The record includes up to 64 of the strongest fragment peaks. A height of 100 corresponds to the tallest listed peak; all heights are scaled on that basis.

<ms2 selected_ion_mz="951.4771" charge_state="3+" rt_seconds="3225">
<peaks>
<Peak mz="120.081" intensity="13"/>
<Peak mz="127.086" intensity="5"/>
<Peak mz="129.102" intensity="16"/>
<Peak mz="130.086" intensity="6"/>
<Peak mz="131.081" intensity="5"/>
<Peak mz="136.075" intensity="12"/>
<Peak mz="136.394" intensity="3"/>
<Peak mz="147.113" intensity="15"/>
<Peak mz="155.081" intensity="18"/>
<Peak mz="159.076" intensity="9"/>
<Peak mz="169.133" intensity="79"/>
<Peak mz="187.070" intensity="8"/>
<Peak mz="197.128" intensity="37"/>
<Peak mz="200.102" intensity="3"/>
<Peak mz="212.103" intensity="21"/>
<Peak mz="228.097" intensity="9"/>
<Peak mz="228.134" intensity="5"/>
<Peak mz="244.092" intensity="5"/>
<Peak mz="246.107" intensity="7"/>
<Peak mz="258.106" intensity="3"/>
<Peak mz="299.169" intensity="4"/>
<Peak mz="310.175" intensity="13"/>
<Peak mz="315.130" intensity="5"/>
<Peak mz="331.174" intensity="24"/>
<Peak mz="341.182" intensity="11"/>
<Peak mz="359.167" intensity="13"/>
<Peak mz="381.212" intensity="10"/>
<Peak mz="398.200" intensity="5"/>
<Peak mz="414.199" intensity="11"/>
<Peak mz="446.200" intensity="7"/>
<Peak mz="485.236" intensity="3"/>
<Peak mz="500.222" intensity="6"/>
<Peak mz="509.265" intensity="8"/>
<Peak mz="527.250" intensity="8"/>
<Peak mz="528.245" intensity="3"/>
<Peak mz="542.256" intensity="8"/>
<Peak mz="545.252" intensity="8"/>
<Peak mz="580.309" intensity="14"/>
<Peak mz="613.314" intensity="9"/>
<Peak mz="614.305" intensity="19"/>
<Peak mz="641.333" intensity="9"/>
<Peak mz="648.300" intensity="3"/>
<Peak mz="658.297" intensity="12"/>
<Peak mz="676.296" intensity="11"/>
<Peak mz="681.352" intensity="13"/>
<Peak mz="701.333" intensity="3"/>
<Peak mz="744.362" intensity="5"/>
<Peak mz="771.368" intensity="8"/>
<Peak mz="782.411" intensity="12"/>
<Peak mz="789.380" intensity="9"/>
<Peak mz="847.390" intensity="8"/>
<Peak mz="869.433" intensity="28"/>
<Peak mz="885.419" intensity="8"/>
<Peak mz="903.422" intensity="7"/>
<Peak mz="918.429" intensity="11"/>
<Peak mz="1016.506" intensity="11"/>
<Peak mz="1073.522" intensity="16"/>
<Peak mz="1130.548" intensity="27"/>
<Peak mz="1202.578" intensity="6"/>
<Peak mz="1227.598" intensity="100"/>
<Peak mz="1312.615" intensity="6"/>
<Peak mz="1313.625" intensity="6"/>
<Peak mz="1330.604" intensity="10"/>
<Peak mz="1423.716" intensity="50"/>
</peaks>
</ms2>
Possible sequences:
1. SASLGEMIGGLADAGVPVPGGFSTTAQAYK - 0.99
PTMs: none; Molecular formula: C125H198N32O42S; Calculated mass: 2851.4062 Da; Error: +1.1 ppm; Bonds covered: 20 of 29; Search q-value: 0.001; Residues the ladder does not order: S1-A2, L4-E6, A12-D13, A14-V16, P17-V18, G21-F22
Fragment matches: 147.113 y1 | 310.175 y2 | 381.212 y3 | 509.265 y4 | 580.309 y5 | 681.352 y6 | 341.182 y6 2+ | 782.411 y7 | 869.433 y8 | 1073.522 y10 | 1130.548 y11 | 1227.598 y12 | 614.305 y12 2+ | 1423.716 y14 | 159.076 b2 | 246.107 b3 | 545.252 b6 | 676.296 b7 | 789.380 b8 | 903.422 b10 | 1016.506 b11 | 1202.578 b13 | 129.102 y1-H2O | 130.086 y1-NH3 | 228.097 b3-H2O | 398.200 b5-H2O | 527.250 b6-H2O | 771.368 b8-H2O | 885.419 b10-H2O | 1312.615 b15-H2O | 131.081 a2 | 648.300 a7 | 127.086 PG-CO internal | 155.081 PG internal | 169.133 VP-CO internal | 187.070 GE internal | 197.128 VP internal | 200.102 AQ internal | 212.103 PGG internal | 228.134 IGG internal | 244.092 DAG internal | 258.106 ADA internal | 299.169 GGLA internal | 315.130 ADAG internal | 359.167 PGGF internal | 446.200 PGGFS internal | 120.081 imm F | 136.075 imm Y | 1313.625 b15-H2O 13C

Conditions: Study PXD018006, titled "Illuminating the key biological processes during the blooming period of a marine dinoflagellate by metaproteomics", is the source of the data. Material from Prorocentrum donghaiense was analysed. Experimental condition: material: cells (field phytoplankton); setting: coastal sea, dinoflagellate bloom area; extract: tryptic peptides, high-pH reversed-phase fraction. The proteins were cleaved with trypsin. The instrument was Q Exactive HF, and the fragmentation method was HCD.